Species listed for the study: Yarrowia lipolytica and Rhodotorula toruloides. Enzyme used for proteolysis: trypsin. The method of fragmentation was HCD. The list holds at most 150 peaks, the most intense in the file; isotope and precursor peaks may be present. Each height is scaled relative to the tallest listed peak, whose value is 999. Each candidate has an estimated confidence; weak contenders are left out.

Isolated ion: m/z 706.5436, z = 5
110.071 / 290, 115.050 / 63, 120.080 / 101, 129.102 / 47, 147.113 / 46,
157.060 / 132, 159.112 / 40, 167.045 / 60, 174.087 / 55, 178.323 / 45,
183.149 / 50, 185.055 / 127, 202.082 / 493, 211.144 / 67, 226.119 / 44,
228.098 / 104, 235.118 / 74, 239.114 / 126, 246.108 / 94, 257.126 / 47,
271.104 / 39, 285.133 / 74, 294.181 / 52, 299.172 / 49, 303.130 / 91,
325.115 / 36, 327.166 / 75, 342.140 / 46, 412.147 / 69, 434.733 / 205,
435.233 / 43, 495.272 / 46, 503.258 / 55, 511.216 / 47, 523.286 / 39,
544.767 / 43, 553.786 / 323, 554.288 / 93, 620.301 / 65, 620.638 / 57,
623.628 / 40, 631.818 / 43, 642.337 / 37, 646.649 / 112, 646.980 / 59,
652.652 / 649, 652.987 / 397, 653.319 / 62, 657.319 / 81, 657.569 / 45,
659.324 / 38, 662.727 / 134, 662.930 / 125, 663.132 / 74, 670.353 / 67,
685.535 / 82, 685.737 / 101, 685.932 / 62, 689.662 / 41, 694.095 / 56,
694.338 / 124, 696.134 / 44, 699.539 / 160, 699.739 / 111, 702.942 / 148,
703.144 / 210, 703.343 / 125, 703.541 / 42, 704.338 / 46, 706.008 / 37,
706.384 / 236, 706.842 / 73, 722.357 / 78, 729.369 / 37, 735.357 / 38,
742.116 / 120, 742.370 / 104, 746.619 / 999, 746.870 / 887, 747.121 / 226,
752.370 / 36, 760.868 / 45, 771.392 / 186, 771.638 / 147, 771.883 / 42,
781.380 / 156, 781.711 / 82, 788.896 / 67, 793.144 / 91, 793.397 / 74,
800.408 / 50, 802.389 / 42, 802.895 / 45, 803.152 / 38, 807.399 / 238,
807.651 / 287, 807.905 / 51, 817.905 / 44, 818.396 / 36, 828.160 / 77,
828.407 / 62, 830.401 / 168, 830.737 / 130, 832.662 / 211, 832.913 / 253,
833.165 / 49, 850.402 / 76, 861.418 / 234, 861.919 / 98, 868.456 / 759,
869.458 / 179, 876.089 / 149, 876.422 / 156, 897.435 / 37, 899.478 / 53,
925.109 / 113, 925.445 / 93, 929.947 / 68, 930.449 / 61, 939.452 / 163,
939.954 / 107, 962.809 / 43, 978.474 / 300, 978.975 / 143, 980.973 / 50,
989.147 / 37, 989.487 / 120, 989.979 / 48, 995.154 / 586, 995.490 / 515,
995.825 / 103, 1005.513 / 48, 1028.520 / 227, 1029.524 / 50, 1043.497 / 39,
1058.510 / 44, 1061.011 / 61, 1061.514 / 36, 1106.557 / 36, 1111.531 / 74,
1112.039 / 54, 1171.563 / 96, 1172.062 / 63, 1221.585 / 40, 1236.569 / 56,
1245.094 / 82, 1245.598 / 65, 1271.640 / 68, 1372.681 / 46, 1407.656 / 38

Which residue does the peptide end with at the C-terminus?
Lysine, i.e. K.

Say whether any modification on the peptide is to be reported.
No, none.

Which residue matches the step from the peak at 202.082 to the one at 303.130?
Difference 101.048, in line with threonine (T) (residue mass 101.048).

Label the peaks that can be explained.
110.071 is immonium H, 120.080 is immonium F, 129.102 is y1-H2O, 147.113 is y1, 174.087 is a2, 183.149 is int. PL-CO, 185.055 is b2-NH3, 202.082 is b2, 211.144 is int. PL, 228.098 is int. TGS-H2O, 235.118 is int. PH, 239.114 is int. TH, 246.108 is int. TGS, 285.133 is int. FH, 294.181 is y2, 303.130 is b3, 327.166 is y5-NH3^2+, 342.140 is b4-H2O, 434.733 is y7^2+, 435.233 is y7^2+ iso1, 495.272 is int. PLFH, 503.258 is y8^2+, 523.286 is y4, 553.786 is y9^2+, 554.288 is y9^2+ iso1, 620.301 is y15^3+, 620.638 is y15^3+ iso1, 642.337 is int. PLFHF, 652.652 is y16^3+, 652.987 is y16^3+ iso1, 653.319 is y16^3+ iso2, 670.353 is y5, 702.942 is p-H2O^5+, 703.144 is p-NH3^5+, 703.343 is p-NH3^5+ iso1, 703.541 is p-NH3^5+ iso2, 729.369 is int. PLFHFS, 735.357 is int. PHSNLW, 752.370 is y19^3+, 781.380 is y20^3+, 781.711 is y20^3+ iso1, 817.905 is y13^2+, 830.401 is y21^3+, 830.737 is y21^3+ iso1, 861.418 is y14^2+, 861.919 is y14^2+ iso1, 868.456 is y7, 869.458 is y7 iso1, 876.089 is y22^3+, 876.422 is y22^3+ iso1, 925.109 is y23^3+, 925.445 is y23^3+ iso1, 929.947 is y15^2+, 930.449 is y15^2+ iso1, 939.452 is b18-NH3^2+, 939.954 is b18-NH3^2+ iso1, 962.809 is y24^3+, 978.474 is y16^2+, 978.975 is y16^2+ iso1, 995.154 is y25^3+, 995.490 is y25^3+ iso1, 995.825 is y25^3+ iso2, 1005.513 is y8, 1106.557 is y9, 1171.563 is y20^2+, 1172.062 is y20^2+ iso1, 1221.585 is y10, 1245.094 is y21^2+, 1245.598 is y21^2+ iso1, 1407.656 is y11

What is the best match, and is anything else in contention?
1. SNTGSVPLFHFSAVEPHSNLWDTHPTFTQFK, near certain, 99%

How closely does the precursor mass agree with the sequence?
The expected m/z is 706.5452, making the error -2.3 ppm.